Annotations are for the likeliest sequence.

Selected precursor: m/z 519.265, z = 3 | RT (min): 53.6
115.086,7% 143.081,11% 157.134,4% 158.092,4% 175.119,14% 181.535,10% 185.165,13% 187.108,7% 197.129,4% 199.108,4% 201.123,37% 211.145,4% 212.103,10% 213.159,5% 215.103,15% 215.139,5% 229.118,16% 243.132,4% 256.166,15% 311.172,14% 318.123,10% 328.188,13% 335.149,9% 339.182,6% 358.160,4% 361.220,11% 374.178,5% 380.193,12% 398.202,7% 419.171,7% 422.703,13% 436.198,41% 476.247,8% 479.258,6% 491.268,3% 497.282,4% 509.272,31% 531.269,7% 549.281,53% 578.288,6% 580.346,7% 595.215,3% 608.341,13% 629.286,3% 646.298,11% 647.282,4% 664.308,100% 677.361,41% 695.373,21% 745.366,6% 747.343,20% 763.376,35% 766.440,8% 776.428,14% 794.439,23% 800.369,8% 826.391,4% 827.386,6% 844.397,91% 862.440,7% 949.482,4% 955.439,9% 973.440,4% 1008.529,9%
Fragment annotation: 175.119 = y1 +R | 361.220 = y3 +SV | 476.247 = y4 +D | 664.308 = y6 +GM | 747.343 = y7 +T[Dehydrated] | 374.178 = y7++ | 844.397 = y8 +P | 422.703 = y8++ | 973.440 = y9 +E | 143.081 = b2 +AA | 256.166 = b3 +L | 158.092 = y1-NH3 | 646.298 = y6-H2O | 647.282 = y6-NH3 | 826.391 = y8-H2O | 955.439 = y9-H2O | 115.086 = a2 | 328.188 = int LVD | 358.160 = int DLE
Potential peptides:
1. AALVDLEPT[Dehydrated]GMDSVR: 45%
2. AALVDLEPGT[Dehydrated]MDSVR: 25%

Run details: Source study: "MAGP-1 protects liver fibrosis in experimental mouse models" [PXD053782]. This sample is of Mus musculus origin. Experimental condition: material: liver extracellular matrix scaffold; genotype: wild type (Mfap2+/+ littermate); treatment: carbon tetrachloride (CCl4) injection; time: 8 weeks of CCl4; extract: decellularized insoluble matrix, in-solution digest. The proteins were cleaved with trypsin. MS2 spectra: HCD, acquired on LTQ Orbitrap Elite.